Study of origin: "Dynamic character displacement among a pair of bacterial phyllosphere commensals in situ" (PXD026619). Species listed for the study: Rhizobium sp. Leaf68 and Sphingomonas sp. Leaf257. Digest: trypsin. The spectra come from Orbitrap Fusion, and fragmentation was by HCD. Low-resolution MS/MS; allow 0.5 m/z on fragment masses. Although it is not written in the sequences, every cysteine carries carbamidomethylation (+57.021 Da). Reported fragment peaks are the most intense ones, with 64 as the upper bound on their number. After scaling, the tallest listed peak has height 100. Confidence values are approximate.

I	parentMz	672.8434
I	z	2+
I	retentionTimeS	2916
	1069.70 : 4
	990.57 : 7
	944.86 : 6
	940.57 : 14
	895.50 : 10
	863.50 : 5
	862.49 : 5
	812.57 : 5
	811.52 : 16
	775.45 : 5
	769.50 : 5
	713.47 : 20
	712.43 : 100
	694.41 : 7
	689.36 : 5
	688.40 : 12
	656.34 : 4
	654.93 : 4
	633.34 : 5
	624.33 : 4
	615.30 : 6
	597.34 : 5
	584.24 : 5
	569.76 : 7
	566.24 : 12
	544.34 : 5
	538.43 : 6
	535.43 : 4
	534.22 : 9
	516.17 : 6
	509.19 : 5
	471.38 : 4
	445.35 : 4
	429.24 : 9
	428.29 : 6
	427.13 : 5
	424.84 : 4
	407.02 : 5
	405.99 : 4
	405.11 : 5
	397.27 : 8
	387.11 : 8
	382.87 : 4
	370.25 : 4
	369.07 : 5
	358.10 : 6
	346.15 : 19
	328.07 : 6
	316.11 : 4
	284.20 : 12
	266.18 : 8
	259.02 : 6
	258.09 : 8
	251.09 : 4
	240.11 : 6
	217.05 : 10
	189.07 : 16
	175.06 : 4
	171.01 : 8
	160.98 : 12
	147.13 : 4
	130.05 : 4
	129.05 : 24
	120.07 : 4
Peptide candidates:
- TSSEEVPAFLHK | 0.99
PTMs: none
Calculated mass: 1343.6721 Da
Error: +0.1 ppm
Bonds covered: 9 of 11
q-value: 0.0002
Measured neutral mass: 1343.672 Da
Identified fragments: 120.07 imm F | 129.05 y1-H2O | 147.13 y1 | 160.98 a2 | 171.01 b2-H2O | 189.07 b2 | 258.09 b3-H2O | 266.18 y2-H2O | 284.20 y2 | 387.11 b4-H2O | 397.27 y3 | 405.11 b4 | 516.17 b5-H2O | 534.22 b5 | 544.34 y4 | 597.34 y5-H2O | 633.34 b6 | 694.41 y6-H2O | 712.43 y6 | 713.47 y6 13C | 811.52 y7 | 812.57 y7 13C | 940.57 y8 | 1069.70 y9